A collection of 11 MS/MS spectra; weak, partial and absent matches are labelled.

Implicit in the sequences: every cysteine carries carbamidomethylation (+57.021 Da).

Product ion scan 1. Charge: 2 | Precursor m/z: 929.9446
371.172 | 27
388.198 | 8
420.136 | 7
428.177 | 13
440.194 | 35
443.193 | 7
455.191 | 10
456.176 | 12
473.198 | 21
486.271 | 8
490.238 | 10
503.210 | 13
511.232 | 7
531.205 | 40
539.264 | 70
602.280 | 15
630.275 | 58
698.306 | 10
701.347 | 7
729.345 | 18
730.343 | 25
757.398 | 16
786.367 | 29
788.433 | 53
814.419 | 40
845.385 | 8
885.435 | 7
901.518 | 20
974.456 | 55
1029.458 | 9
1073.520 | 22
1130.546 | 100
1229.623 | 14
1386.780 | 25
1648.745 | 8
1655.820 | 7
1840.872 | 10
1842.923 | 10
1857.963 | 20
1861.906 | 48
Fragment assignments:
ion	m/z
b3	371.172
internal CCV	420.136
y3	490.238
a4	503.210
b4	531.205
a5	602.280
b5	630.275
a6	701.347
b6	729.345
y6	757.398
b7	786.367
y7	814.419
b8	885.435
y8	974.456
y9	1073.520
y10	1130.546
y11	1229.623
y14	1648.745
Match: [+26.0157]-LACCVVGVCGPGLWER
Chance of being right: 0.90

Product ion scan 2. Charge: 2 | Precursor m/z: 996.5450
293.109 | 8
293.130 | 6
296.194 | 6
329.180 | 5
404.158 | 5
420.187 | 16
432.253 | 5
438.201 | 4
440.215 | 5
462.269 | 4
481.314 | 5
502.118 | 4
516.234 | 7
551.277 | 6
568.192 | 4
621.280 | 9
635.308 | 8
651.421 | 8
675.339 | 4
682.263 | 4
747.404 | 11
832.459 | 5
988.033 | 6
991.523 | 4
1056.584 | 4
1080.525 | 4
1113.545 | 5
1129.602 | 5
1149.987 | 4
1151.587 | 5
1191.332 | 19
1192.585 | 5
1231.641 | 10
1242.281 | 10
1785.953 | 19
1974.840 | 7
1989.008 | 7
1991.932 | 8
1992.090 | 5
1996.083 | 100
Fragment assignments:
ion	m/z
y2-NH3	293.109
y3-H2O	420.187
y3	438.201
y4	551.277
y5-NH3	621.280
b7	651.421
parent-NH3^2	988.033
parent	1992.090
Match: GLKPGVVYEGQLISIQQY
Chance of being right: 0.60

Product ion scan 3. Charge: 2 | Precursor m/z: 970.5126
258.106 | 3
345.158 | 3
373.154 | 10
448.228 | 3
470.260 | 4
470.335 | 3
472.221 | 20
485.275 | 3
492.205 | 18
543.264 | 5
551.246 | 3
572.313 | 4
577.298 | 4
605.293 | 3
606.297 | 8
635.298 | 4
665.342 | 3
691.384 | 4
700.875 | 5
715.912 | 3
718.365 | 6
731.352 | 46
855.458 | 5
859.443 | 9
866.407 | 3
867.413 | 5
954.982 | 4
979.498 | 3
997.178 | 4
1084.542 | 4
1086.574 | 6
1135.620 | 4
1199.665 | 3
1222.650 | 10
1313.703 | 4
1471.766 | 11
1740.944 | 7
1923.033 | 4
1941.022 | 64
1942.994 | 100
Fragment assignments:
ion	m/z
b3-H2O	345.158
y4	470.335
b4	492.205
a5	577.298
b5	605.293
y13-H2O^2	715.912
b6	718.365
y10	1135.620
y11	1222.650
Match: FSQELLSN[+0.9840]GELNHLPLK
Chance of being right: 0.35
Also possible: FSQELLSNGELN[+0.9840]HLPLK - 0.10

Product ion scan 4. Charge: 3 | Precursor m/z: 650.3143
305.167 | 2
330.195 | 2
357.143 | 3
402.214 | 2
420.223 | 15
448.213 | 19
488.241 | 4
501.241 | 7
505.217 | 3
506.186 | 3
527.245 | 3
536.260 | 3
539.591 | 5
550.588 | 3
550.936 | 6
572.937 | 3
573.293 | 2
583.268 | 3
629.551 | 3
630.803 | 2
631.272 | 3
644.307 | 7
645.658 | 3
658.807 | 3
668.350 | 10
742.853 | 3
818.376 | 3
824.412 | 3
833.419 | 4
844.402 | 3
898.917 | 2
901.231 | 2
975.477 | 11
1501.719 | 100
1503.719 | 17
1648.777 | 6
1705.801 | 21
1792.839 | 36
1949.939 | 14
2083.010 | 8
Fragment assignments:
ion	m/z
internal P[+15.9949]GAD	357.143
a5	420.223
b5	448.213
y10^2	488.241
internal P[+15.9949]GADGI	527.245
y12^2	573.293
y13^2	630.803
parent-H2O^3	644.307
y7	668.350
y16-NH3^2	742.853
y18-H2O^2	844.402
y10	975.477
y16	1501.719
y17	1648.777
y18	1705.801
y19	1792.839
Match: GVSGFP[+15.9949]GADGIP[+15.9949]GHPGQGGPR
Chance of being right: 0.35

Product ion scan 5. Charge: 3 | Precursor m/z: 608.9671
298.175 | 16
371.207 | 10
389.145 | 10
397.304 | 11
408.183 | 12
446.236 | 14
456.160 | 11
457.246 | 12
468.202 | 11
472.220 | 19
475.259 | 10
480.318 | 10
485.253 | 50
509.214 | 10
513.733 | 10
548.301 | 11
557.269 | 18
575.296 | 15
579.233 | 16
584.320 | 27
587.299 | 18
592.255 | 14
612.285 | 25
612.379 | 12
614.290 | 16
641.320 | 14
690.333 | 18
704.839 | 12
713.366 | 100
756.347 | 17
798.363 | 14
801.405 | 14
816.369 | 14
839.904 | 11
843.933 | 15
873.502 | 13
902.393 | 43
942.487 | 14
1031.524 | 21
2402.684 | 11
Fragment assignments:
ion	m/z
internal PIS	298.175
y6^2	408.183
b4	485.253
b5	584.320
y10-H2O^2	612.285
b6	713.366
b14^2	839.904
y7	902.393
Match: HSFLVEPISCHAWNK
Chance of being right: 0.90
Elemental formula: C83H121N23O22S; Cleavage: one end was not made by the enzyme

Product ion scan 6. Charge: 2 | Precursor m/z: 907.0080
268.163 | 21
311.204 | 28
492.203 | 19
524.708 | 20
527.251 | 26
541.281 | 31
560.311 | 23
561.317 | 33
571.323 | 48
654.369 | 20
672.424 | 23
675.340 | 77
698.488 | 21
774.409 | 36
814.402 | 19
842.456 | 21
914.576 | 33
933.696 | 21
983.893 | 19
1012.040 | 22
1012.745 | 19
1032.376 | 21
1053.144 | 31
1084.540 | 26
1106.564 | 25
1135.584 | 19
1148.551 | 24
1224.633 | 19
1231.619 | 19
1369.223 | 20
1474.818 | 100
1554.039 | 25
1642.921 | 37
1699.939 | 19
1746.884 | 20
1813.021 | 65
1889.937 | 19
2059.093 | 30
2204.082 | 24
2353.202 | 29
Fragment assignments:
ion	m/z
b3	268.163
y11-H2O^2	571.323
b7	654.369
y6	672.424
y14	1474.818
y16	1642.921
y17	1699.939
parent	1813.021
Match: IGPAPAFTGDTIALN[+0.9840]IIK
Chance of being right: 0.30

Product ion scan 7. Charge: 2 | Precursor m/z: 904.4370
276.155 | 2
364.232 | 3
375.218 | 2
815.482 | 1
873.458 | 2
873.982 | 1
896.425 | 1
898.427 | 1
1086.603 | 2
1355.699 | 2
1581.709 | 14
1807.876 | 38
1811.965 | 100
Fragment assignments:
ion	m/z
y2	276.155
b3	364.232
y3	375.218
y13	1581.709
parent	1807.876
Match: LIHGPNLYCYSDVEK
Chance of being right: 0.85
Elemental formula: C81H122N20O25S; Cleavage: one end was not made by the enzyme

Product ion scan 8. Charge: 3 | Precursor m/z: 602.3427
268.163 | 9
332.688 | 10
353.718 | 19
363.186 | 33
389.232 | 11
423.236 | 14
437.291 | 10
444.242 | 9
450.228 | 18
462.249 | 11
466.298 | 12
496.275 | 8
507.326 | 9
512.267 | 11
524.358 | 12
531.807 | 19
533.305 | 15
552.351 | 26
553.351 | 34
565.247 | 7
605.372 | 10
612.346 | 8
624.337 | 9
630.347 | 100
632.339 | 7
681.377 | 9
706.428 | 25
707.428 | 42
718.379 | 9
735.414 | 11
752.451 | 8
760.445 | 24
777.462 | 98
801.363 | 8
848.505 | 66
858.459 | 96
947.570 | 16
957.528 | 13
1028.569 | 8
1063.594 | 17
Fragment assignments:
ion	m/z
b7^2	389.232
b5-H2O	605.372
b7-NH3	760.445
b7	777.462
b8	848.505
y8	858.459
b9	947.570
y9	957.528
y10	1028.569
Match: [+26.0157]-LVRLDPGAVSDVPEAIK
Chance of being right: 0.35

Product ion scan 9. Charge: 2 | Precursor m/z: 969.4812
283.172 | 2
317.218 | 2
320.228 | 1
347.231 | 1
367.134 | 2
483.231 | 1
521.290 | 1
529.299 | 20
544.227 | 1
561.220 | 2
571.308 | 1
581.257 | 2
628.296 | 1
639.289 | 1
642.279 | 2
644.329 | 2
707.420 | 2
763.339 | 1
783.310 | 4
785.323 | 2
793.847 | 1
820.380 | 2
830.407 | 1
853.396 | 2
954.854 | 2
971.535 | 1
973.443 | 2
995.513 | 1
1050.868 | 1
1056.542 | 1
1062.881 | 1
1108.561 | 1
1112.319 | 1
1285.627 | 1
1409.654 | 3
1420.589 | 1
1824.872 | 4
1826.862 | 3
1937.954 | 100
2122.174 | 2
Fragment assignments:
ion	m/z
y3	317.218
y5	529.299
b6	581.257
y6	644.329
b8	783.310
y7	830.407
b11	1108.561
b13	1409.654
y17	1824.872
parent	1937.954
Match: ISVGSDSDLVIWDPDAVK + a sodium ion in place of a proton (+21.982 Da) (site open)
Chance of being right: 0.40

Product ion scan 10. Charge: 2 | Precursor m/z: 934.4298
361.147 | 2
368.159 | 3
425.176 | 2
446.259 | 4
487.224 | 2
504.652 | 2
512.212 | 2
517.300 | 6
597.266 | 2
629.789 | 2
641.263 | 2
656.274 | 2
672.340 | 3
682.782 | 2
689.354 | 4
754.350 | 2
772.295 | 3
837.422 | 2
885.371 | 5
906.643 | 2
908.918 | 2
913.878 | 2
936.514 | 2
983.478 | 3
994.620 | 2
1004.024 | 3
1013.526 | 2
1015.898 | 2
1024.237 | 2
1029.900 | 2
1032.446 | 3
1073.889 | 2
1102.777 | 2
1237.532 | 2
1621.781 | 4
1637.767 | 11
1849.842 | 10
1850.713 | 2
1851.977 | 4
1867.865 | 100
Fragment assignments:
ion	m/z
b3	368.159
b4	425.176
y4	446.259
b5	512.212
y5	517.300
b6	641.263
y7	689.354
b7	772.295
b8	885.371
y9	983.478
b9	1032.446
y15	1637.767
parent	1867.865
Match: TEHGSEMLFFGN[+0.9840]AIEGK
Chance of being right: 0.90
Elemental formula: C82H122N20O28S

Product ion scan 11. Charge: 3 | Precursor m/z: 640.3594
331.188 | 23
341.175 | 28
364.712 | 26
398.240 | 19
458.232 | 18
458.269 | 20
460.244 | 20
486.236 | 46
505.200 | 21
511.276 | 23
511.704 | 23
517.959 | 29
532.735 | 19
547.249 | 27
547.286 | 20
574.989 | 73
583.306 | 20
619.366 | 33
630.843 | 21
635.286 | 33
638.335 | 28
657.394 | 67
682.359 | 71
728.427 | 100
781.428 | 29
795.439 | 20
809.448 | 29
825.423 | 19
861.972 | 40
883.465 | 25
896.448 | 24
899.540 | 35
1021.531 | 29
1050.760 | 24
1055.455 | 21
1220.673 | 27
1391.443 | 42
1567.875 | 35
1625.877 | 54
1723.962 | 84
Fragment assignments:
ion	m/z
y7^2	364.712
internal APTK	398.240
internal PGSPF	486.236
y12^2	619.366
y6	657.394
b7	682.359
y7	728.427
y17^2	861.972
b10	1021.531
y12-NH3	1220.673
y16	1625.877
Match: PVPGSPFPLEAVAPTKPSK
Chance of being right: 0.90
Elemental formula: C90H143N21O25; Cleavage: one end was not made by the enzyme

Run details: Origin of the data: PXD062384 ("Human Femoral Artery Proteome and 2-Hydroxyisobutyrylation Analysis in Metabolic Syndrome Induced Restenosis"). The analysed material came from Homo sapiens. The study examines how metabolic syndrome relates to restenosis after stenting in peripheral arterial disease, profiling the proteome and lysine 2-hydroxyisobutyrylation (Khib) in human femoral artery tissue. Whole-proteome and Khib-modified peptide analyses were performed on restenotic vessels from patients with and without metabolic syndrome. Digestion protease: trypsin. These spectra were measured on timsTOF Pro. Peaks come from MaxQuant's processed lists, in which most multiply charged fragments are given as 1+.